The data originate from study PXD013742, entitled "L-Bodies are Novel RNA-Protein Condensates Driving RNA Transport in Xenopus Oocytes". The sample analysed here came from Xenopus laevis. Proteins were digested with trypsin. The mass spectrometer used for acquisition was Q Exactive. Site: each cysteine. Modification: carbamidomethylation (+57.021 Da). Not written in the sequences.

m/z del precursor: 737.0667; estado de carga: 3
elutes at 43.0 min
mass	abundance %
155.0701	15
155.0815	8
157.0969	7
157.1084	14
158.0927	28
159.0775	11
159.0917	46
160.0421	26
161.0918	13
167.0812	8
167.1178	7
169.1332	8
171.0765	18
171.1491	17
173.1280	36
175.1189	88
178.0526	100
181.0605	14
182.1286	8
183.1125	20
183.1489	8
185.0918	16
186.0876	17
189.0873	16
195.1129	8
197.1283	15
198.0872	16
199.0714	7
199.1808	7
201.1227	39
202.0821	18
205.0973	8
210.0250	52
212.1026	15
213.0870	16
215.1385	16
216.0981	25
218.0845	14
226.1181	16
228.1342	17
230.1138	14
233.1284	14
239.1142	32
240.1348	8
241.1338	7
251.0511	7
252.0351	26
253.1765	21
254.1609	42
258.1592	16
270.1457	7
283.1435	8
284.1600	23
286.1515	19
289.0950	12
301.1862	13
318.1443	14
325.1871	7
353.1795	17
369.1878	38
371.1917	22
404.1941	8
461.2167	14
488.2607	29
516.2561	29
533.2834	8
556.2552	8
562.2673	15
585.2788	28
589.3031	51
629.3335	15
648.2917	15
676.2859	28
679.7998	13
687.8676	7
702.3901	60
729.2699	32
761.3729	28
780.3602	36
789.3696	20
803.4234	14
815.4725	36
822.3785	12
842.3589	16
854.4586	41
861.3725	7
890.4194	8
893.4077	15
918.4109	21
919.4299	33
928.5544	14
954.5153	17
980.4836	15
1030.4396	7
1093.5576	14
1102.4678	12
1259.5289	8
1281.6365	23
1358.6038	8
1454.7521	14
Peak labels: 175.1189 (y1); 488.2607 (y4); 589.3031 (y5); 702.3901 (y6); 815.4725 (y7); 928.5544 (y8); 1454.7521 (y14); 854.4586 (y16++); 954.5153 (y18++); 189.0873 (b2); 1281.6365 (b13); 157.1084 (y1-H2O); 158.0927 (y1-NH3); 286.1515 (y2-NH3); 171.0765 (b2-H2O); 284.1600 (b3-H2O); 371.1917 (b4-H2O); 161.0918 (a2); 226.1181 (internal PGA)
Call: TSISIPRPGAEGDIIITGQQR, very high, 99%
Chemical formula: C94H161N29O32
Precursor error: -3.6 ppm
Backbone bonds with an ion: 10 of 20
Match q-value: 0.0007
Protein: Activating signal cointegrator 1 complex subunit 1 (ascc1.L, A0A1L8FJW1)
Position in protein: 90-110
Residues the ladder does not order: T1-S2, S4-I5, P6-R7, P8-D13, G18-Q20